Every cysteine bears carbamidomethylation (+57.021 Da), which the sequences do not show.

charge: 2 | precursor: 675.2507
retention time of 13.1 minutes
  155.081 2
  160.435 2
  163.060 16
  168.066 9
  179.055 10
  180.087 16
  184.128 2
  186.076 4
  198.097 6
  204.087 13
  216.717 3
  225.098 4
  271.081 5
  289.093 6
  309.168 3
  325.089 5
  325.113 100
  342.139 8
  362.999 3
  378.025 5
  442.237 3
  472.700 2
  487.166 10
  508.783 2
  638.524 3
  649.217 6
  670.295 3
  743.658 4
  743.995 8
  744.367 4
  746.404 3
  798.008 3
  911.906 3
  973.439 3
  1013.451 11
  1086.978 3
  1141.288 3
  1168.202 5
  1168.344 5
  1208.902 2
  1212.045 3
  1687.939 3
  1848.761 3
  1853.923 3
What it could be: not identified
Neutral mass: 1348.487 Da

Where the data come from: Protein digestion was performed with trypsin. Fragmented by HCD.